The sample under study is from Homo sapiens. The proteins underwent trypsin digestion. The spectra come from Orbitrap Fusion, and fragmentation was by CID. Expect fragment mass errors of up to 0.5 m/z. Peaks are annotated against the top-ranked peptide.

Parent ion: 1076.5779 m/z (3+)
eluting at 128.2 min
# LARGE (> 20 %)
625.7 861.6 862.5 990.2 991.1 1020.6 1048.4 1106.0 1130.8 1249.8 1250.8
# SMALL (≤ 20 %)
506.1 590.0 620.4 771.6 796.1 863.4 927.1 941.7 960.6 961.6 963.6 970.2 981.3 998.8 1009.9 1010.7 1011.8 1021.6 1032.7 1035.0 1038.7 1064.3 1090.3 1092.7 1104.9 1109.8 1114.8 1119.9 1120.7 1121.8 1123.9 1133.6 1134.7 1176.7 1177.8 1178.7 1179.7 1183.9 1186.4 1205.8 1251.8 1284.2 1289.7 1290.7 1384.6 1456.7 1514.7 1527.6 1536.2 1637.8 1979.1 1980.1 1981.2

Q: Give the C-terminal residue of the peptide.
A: Arginine [R].

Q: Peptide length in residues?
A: Length: 28 residues.

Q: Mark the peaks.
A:
y7 862.5
y8 +T 963.6
y9 +G 1020.6
y10 +L 1133.6
y12 +GV 1289.7
y16 1637.8
y18(2+) +PF 941.7
y19(2+) +P 990.2
y22(2+) +PAA 1109.8
b3 +(+229.16)-SPK(+229.16) 771.6
b6 +PAA 1010.7
b6(2+) 506.1
b8(2+) +PA 590.0
b9 +A 1249.8
b9(2+) 625.7
b12(2+) +PPF 796.1
b16(2+) 970.2
b17(2+) +G 998.8
b18(2+) +V 1048.4
b19(2+) +L 1104.9
b21(2+) +GT 1183.9
b27(2+) 1527.6
y19-H2O(2+) or y19-NH3(2+) 981.3
y7 isotope 863.4
b6 isotope 1011.8
y9 isotope 1021.6
y10 isotope 1134.7
b9 isotope 1250.8
y12 isotope 1290.7

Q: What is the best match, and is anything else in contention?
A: {"(+229.16)-SPK(+229.16)PAAPAAPPFSSSSGVLGTGLC(+57.02)ELDR": 0.99}

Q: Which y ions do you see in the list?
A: y7, y8, y9, y10, y12, y16, y18, y19 and y22.

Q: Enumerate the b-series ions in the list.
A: b3, b6, b8, b9, b12, b16, b17, b18, b19, b21 and b27.

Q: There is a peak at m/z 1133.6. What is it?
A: The signal at m/z 1133.6 is annotated y10: the last 10 residues (LGTGLCELDR), charge 1+.